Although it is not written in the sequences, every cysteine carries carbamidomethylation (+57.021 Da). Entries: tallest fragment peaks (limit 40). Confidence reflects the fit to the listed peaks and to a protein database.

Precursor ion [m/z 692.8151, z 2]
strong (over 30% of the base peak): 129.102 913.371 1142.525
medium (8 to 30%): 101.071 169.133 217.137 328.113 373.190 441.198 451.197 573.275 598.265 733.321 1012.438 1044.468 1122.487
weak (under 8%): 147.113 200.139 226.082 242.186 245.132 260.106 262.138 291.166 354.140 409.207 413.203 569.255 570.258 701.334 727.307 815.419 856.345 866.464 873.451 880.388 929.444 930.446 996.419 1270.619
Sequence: LMQVGEEFCGSK
Confidence: high
Other possibilities: none found
Calculated mass: 1383.6163 Da; Precursor mass error: -0.5 ppm; Explained intensity: 49%; Cleavages seen: 9 of 11; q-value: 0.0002
Ion assignments: [(101.071, "immonium Q"), (129.102, "y1-H2O"), (147.113, "y1"), (217.137, "a2"), (245.132, "b2"), (291.166, "y3"), (373.190, "b3"), (451.197, "y4"), (598.265, "y5"), (727.307, "y6"), (856.345, "y7"), (913.371, "y8"), (1012.438, "y9"), (1122.487, "y10-H2O")]

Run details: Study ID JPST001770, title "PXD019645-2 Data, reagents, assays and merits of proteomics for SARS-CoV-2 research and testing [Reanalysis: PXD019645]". Proteolysis was carried out with trypsin. Data acquired on Orbitrap Fusion Lumos.